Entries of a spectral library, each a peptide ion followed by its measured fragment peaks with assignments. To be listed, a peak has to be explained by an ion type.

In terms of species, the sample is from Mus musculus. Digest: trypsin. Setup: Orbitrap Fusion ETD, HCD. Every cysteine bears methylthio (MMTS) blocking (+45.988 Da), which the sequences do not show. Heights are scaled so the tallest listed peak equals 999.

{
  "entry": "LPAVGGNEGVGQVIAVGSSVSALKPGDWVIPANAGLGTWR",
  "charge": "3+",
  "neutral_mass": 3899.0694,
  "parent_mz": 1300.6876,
  "masses": [169.0967, 175.1185, 183.1490, 211.1436, 268.1656, 282.1809, 353.2549, 381.2502, 738.3795, 760.4117, 795.4003, 894.4683, 919.4910, 919.9904, 1042.5441, 1079.5482, 1155.6237, 1178.6173, 1220.1403, 1220.6445, 1254.6962, 1269.6681, 1291.6970, 1292.6949, 1305.1938, 1305.6991, 1361.7379, 1362.2410, 1411.2694, 1440.7751, 1461.8060, 1462.8073, 1503.8209, 1504.3147, 1581.8528, 1582.3572, 1709.8784, 1710.8817],
  "heights": [129, 102, 115, 216, 172, 271, 189, 150, 224, 105, 119, 288, 153, 219, 999, 153, 253, 285, 220, 401, 121, 101, 172, 189, 138, 369, 108, 277, 95, 345, 110, 124, 177, 514, 104, 272, 782, 997],
  "ion": ["PA internal", "y1+", "a2+", "b2+", "PAV internal", "b3+", "a4+", "b4+", "b8+", "y7+", "b9+", "b10+", "y17++", "y17++ isotope", "y10+", "b12+", "y11+", "b13+", "y24++", "y24++ isotope", "y12+", "y25++", "b14+", "b14+ isotope", "y26++", "y26++ isotope", "y27++", "y27++ isotope", "y28++", "y13+", "b16+", "b16+ isotope", "y30++", "y30++ isotope", "y32++", "y32++ isotope", "y16+", "y16+ isotope"]
}
Est. probability: 0.90